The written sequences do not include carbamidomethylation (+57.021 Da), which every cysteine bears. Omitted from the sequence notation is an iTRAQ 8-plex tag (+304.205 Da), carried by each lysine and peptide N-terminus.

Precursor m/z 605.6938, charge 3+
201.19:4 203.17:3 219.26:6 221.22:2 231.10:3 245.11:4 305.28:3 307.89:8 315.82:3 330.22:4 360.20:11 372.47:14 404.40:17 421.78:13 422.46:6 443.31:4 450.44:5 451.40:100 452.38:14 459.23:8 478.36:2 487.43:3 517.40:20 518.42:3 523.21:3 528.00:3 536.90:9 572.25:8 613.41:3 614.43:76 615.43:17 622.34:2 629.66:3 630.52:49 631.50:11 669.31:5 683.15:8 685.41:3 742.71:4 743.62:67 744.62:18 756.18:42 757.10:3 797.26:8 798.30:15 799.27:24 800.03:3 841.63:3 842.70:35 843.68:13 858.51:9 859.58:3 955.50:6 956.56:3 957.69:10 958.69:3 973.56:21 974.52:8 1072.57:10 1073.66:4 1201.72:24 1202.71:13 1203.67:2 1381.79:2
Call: VLLLVDDEYK
Reliability: 99%
Other contenders: n/a
PTMs: only the fixed ones; Molecular formula: C70[13C]14H139N17[15N]2O24; Calculated monoisotopic mass: 1814.0651 Da; Intensity explained: 75%; Backbone bonds with an ion: 8 of 9; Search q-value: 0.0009; Source protein: ER membrane protein complex subunit 1 (Emc1, A0A8I5ZYA8); Location: 642-651; Neutral mass: 1814.060 Da; Stretches of unproven order: D7-E8
Matched peaks:
- 451.40: y1
- 614.43: y2
- 307.89: y2²⁺
- 858.51: y4
- 973.56: y5
- 487.43: y5²⁺
- 1072.57: y6
- 404.40: b1
- 517.40: b2
- 630.52: b3
- 743.62: b4
- 842.70: b5
- 421.78: b5²⁺
- 957.69: b6
- 1201.72: b8
- 683.15: b9²⁺
- 955.50: y5-H2O
- 478.36: y5-H2O²⁺
- 372.47: y3²⁺ or b4²⁺
- 536.90: y6²⁺ or b7²⁺
- 452.38: y1+i
- 518.42: b2+i
- 615.43: y2+i
- 631.50: b3+i
- 744.62: b4+i
- 843.68: b5+i
- 859.58: y4+i
- 958.69: b6+i
- 974.52: y5+i
- 1073.66: y6+i
- 1202.71: b8+i

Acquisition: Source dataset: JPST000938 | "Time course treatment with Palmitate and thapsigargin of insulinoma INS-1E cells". Sample from Rattus rattus. The sample: material: INS-1E insulinoma cells; strain: INS-1E. For digestion, trypsin was used. For these measurements the instrument was LTQ Orbitrap Velos and fragmentation was done by CID. The fragment scans are low resolution (about ±0.5 m/z).